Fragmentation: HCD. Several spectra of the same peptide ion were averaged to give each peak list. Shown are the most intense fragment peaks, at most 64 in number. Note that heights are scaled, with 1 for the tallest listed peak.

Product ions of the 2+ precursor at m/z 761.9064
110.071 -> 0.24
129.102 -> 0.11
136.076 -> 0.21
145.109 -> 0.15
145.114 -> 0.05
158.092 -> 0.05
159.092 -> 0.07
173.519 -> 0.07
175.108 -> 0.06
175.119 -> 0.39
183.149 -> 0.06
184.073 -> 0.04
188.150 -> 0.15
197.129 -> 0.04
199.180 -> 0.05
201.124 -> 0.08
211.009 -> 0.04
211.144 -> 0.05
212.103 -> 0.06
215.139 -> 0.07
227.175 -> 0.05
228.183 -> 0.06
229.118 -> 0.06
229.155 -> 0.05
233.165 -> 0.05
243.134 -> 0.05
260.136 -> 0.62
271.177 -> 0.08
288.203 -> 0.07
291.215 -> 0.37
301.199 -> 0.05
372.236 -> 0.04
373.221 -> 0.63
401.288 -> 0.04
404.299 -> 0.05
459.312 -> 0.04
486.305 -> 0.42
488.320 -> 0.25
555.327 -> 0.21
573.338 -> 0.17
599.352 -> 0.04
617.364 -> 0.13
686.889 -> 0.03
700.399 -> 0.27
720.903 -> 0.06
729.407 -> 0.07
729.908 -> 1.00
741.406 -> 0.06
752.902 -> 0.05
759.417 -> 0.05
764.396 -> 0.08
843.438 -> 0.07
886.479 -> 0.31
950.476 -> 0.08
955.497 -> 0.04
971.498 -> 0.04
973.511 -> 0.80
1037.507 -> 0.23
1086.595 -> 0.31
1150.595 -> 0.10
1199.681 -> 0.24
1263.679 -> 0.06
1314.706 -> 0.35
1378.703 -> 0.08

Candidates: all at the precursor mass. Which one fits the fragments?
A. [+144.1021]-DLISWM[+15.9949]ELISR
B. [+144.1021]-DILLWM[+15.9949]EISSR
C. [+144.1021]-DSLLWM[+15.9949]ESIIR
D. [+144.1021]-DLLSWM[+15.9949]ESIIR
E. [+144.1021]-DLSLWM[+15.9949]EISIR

Answer: D

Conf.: very strong
Ions assigned: 145.11 [cleaved tag] | 158.09 [y1-NH3] | 159.09 [imm W] | 175.12 [y1] | 260.14 [b1] | 271.18 [y2-NH3] | 288.20 [y2] | 373.22 [b2] | 401.29 [y3] | 486.31 [b3] | 488.32 [y4] | 555.33 [b4-H2O] | 573.34 [b4] | 599.35 [y5-H2O] | 617.36 [y5] | 700.40 [y6-CH4SO] | 729.91 [prec-CH4SO++] | 741.41 [b5-H2O] | 752.90 [prec-H2O++] | 759.42 [b5] | 764.40 [y6] | 886.48 [y7-CH4SO] | 950.48 [y7] | 971.50 [b7-CH4SO] | 973.51 [y8-CH4SO] | 1037.51 [y8] | 1086.60 [y9-CH4SO] | 1150.60 [y9] | 1199.68 [y10-CH4SO] | 1263.68 [y10]